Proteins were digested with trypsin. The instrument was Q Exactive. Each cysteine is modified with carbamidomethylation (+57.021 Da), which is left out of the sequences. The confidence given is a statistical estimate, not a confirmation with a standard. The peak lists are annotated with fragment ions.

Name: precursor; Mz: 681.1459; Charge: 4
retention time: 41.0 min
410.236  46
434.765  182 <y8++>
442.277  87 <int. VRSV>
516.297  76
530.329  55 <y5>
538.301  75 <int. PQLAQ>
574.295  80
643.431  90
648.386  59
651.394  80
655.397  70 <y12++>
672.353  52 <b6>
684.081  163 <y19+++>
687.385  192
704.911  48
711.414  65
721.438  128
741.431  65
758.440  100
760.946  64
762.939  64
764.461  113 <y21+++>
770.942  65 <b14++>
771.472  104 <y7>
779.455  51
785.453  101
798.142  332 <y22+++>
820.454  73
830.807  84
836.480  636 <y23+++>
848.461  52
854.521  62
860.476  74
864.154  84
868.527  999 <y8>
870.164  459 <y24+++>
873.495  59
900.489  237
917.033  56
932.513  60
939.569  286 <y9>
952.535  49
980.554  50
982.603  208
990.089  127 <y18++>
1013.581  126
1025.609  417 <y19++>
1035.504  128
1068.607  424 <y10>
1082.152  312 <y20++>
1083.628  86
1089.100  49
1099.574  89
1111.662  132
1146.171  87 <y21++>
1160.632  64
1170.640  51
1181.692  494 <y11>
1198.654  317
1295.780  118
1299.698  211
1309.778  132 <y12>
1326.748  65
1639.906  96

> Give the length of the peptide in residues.
25 residues in total.

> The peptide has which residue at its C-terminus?
Lysine, K.

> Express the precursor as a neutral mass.
Computed: 2720.554 Da. Method: (m/z − 1.00728) × 4.

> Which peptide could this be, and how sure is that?
- LTDTQLAEVRSVVKLEAPQLAQIAK | confident, 99%

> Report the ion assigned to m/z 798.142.
m/z 798.142 is due to y22+++, that is, the last 22 residues (TQLAEVRSVVKLEAPQLAQIAK), charge 3+.

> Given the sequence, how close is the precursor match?
Calculation gives m/z 681.1432, hence an error of +4.0 ppm.

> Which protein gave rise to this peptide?
ATP synthase subunit delta, chloroplastic (ATPD, Q9SSS9), residues 149 to 173.

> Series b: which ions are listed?
b6 and b14.